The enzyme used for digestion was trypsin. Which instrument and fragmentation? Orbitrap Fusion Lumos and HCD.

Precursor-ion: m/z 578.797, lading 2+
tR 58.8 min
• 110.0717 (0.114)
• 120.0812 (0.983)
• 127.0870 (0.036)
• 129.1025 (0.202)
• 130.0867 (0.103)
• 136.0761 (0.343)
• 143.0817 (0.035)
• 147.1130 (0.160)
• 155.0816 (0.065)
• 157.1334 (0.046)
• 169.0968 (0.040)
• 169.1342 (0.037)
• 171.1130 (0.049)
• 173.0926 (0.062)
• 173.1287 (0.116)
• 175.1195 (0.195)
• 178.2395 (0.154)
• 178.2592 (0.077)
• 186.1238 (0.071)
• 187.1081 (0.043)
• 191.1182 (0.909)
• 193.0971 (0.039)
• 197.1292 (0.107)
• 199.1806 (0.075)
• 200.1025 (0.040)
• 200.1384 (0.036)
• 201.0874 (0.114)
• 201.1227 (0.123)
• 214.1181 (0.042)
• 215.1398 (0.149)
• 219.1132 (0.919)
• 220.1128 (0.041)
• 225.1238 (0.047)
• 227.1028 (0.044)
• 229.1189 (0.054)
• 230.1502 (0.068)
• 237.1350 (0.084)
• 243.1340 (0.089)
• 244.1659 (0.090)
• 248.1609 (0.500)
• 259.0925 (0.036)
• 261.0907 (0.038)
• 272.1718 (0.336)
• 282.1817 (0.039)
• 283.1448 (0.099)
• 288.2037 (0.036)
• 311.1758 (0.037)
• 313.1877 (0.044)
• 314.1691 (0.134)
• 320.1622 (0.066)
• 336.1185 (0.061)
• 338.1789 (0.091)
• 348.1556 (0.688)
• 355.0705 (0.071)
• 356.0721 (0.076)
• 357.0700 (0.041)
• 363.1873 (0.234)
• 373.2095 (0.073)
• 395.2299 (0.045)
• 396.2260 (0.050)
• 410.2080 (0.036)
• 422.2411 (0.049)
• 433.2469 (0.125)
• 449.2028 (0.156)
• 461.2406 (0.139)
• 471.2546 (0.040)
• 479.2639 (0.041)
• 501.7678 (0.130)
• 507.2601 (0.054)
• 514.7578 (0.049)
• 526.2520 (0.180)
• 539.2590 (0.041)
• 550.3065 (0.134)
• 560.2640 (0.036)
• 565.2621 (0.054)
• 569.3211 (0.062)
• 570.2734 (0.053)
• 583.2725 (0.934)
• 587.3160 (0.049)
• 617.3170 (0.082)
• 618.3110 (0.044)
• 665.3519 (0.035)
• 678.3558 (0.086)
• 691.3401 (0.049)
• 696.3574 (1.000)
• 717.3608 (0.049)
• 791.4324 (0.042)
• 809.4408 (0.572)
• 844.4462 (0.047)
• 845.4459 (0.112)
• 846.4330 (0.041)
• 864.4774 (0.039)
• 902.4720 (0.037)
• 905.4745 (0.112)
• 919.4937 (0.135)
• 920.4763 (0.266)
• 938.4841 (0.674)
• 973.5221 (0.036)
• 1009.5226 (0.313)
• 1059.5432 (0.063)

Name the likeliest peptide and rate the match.
FAEIIGYDTK
How sure: very high, 99%

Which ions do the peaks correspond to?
[(147.1130, "y1"), (248.1609, "y2"), (363.1873, "y3"), (526.2520, "y4"), (583.2725, "y5"), (696.3574, "y6"), (809.4408, "y7"), (938.4841, "y8"), (1009.5226, "y9"), (219.1132, "b2"), (348.1556, "b3"), (461.2406, "b4"), (129.1025, "y1-H2O"), (130.0867, "y1-NH3"), (230.1502, "y2-H2O"), (565.2621, "y5-H2O"), (791.4324, "y7-H2O"), (920.4763, "y8-H2O"), (191.1182, "a2"), (320.1622, "a3"), (433.2469, "a4"), (171.1130, "int(IG)"), (173.0926, "int(AE-CO)"), (201.0874, "int(AE)"), (215.1398, "int(EI-CO)"), (225.1238, "int(EI-H2O)"), (243.1340, "int(EI)"), (314.1691, "int(AEI)"), (336.1185, "int(GYD)"), (449.2028, "int(IGYD)"), (120.0812, "Imm-F"), (136.0761, "Imm-Y")]